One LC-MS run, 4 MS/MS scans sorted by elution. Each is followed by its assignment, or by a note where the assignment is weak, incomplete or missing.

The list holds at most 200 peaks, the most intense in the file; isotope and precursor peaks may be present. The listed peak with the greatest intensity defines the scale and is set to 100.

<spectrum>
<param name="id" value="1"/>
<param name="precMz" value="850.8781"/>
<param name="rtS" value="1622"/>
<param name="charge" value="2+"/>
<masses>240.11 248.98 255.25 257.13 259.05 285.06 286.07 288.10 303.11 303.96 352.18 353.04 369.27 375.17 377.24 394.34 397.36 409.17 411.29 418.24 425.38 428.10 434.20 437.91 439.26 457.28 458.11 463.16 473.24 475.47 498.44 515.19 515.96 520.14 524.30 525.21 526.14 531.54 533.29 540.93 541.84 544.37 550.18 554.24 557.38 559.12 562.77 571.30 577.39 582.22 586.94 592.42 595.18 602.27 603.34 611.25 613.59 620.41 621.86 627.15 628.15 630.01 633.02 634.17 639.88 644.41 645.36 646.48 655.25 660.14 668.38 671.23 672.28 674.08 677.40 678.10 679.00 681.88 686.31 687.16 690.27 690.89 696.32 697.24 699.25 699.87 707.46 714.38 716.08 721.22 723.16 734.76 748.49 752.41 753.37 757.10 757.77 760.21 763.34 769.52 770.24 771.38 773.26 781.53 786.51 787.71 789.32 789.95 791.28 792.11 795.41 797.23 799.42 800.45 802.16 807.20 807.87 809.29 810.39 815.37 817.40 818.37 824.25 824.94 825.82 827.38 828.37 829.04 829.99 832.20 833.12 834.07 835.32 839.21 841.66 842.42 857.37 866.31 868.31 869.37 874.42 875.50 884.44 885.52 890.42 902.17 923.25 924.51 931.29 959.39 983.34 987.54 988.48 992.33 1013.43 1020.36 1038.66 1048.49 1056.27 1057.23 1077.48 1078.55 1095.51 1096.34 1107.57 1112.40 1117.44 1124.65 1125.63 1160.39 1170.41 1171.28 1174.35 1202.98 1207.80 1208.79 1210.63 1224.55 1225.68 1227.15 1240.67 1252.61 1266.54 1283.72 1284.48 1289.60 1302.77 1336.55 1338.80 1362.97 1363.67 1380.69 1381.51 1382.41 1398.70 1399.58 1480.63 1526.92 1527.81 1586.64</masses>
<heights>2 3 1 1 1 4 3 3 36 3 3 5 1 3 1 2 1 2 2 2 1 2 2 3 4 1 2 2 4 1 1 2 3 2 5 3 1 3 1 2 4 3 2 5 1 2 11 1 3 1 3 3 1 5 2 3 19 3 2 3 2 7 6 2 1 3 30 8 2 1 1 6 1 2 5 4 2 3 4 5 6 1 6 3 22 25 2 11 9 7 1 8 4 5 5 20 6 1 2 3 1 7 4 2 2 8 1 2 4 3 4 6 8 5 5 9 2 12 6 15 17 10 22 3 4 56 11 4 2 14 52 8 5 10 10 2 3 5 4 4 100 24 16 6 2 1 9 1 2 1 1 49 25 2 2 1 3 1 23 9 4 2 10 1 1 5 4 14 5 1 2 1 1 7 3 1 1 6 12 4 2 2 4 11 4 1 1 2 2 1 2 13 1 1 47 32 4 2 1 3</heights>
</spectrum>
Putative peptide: STN[+0.9840]GDTHLGGDNLDQR (prob. 99%)
Calculated mass: 1699.7398 Da | Explained intensity: 49% | Backbone bonds with an ion: 10 of 15 | Neutral mass: 1699.742 Da
Fragment ions:
- y2, 303.11
- y5, 645.36
- y7, 817.40
- y8, 874.42
- y9, 987.54
- y10, 1124.65
- y10^2+, 562.77
- y11, 1225.68
- y11^2+, 613.59
- y14^2+, 757.10
- b7, 714.38
- b8, 827.38
- b9, 884.44
- b12, 1170.41
- b13, 1283.72
- b14, 1398.70
- y8-NH3, 857.37
- b7-H2O, 696.32
- b8-H2O, 809.29
- b9-H2O, 866.31
- b13-NH3, 1266.54
- a7, 686.31
- y13-NH3 or b14-H2O, 1380.69
- prec-H2O^2+, 841.66
- y5 M+1, 646.48
- y7 M+1, 818.37
- b8 M+1, 828.37
- y8 M+1, 875.50
- b9 M+1, 885.52
- y9 M+1, 988.48
- y10 M+1, 1125.63
- b12 M+1, 1171.28
- b14 M+1, 1399.58

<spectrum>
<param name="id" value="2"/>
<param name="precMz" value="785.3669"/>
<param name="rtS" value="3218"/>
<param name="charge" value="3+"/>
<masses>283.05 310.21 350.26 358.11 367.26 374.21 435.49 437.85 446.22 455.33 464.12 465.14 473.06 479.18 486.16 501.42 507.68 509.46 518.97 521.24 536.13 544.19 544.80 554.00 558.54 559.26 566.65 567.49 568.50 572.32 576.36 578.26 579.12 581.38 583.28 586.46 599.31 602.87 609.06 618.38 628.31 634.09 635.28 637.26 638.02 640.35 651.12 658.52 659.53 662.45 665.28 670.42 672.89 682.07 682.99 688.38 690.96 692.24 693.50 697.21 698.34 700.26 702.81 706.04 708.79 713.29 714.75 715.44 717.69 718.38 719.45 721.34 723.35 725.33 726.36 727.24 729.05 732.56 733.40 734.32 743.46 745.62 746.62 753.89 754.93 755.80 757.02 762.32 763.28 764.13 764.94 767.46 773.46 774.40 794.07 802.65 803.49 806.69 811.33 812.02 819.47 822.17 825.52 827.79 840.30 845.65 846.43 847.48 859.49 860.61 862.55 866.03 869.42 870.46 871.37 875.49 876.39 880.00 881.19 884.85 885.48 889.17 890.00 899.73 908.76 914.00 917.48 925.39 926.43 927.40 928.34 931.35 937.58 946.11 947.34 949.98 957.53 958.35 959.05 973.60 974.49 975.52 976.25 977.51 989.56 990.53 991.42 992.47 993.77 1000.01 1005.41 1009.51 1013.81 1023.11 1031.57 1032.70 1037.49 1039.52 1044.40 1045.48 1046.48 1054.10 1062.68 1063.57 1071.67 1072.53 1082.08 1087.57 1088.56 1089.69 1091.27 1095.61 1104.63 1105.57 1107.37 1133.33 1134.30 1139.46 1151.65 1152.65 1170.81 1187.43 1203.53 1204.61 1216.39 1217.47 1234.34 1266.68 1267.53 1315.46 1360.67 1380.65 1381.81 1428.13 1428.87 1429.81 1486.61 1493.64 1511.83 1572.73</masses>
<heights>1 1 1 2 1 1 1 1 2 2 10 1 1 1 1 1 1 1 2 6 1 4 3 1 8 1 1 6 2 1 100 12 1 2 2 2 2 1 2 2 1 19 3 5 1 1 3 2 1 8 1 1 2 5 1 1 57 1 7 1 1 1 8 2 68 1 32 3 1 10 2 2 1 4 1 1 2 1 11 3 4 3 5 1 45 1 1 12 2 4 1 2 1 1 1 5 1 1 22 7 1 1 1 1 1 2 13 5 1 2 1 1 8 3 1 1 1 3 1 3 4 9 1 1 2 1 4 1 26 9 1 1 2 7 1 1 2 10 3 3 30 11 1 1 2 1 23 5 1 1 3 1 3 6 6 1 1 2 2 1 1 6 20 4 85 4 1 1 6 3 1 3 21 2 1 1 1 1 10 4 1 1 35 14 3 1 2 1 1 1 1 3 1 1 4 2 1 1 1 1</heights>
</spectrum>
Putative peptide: unidentified
Neutral mass: 2353.079 Da

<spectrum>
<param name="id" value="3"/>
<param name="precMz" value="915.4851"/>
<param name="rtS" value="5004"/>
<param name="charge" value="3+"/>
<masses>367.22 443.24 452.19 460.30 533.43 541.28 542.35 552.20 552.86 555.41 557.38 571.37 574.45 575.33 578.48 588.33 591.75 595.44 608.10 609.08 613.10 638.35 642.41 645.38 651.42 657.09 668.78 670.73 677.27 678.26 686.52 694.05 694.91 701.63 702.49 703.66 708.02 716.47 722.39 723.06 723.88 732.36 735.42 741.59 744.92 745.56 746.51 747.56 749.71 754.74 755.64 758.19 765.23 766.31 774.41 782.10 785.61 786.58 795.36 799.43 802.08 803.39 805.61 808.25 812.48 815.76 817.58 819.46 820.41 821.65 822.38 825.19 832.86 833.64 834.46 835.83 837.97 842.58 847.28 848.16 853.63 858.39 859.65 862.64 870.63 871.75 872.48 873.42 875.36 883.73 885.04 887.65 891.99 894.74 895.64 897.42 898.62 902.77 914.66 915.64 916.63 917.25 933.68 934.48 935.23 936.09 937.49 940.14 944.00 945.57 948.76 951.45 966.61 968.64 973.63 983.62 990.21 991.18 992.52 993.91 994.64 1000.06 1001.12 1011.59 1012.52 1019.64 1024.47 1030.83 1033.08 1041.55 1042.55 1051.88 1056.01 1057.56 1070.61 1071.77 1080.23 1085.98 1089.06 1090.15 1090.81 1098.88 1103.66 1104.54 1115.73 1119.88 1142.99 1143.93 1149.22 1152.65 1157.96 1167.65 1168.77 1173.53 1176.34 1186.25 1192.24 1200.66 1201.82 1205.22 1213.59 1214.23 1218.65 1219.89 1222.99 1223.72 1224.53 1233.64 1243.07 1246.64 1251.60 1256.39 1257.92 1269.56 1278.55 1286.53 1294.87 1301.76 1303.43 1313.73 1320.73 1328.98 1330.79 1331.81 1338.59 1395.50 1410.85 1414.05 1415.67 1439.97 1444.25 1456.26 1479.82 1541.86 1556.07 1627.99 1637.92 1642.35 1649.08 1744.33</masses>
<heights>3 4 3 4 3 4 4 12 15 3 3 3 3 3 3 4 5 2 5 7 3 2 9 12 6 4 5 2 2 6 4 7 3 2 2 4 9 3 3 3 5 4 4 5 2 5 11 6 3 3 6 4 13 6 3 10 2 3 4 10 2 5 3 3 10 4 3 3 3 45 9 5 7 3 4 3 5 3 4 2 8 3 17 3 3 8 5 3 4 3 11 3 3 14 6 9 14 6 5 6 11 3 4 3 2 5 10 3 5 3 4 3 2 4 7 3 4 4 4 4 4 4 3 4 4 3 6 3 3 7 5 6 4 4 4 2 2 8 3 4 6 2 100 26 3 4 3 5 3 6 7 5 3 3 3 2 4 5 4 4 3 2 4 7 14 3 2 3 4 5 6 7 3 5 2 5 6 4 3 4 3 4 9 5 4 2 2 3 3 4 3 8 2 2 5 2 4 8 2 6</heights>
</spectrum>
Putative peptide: unidentified
Neutral mass: 2743.433 Da

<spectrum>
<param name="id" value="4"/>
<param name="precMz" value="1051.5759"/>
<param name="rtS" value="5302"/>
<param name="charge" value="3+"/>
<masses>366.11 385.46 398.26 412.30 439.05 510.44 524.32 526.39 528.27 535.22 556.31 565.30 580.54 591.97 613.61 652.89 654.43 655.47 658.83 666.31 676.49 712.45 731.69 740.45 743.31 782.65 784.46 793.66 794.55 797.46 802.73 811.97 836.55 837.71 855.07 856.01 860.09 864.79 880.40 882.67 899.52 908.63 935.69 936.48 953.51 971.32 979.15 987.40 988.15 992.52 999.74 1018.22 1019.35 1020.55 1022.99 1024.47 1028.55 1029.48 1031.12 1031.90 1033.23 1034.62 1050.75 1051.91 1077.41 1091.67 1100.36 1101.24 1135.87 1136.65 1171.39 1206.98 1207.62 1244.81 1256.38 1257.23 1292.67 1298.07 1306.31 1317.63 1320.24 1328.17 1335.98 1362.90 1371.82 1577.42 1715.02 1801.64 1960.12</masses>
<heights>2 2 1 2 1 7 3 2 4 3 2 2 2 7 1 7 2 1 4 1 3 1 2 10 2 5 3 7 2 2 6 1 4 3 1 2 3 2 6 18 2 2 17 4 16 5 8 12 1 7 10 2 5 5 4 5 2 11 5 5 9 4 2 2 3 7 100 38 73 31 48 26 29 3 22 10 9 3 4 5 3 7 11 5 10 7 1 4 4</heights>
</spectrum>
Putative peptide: LGVSAAAAAAAPAAGGGAAAAAPVEEKTEFTVILK with an M+1 precursor (prob. 35%)
Neutral mass: 3151.706 Da (M+1 peak)
Fragment ions:
- y14^2+, 802.73
- y27^2+, 1256.38
- y30^2+, 1362.90
- b18, 1335.98
- y5-NH3, 556.31
- y18-H2O^2+, 935.69
- y20-H2O^2+, 992.52
- b11-H2O, 836.55
- b18-H2O, 1317.63
- b24-H2O^2+, 899.52
- b26-H2O^2+, 1028.55
- y10 or b16, 1207.62

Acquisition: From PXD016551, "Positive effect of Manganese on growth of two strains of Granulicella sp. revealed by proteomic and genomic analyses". Species: Granulicella sp. Proteins were subjected to digestion with trypsin. Spectra were acquired by CID fragmentation; the instrument was LTQ Orbitrap Velos. Expect fragment mass errors of up to 0.5 m/z.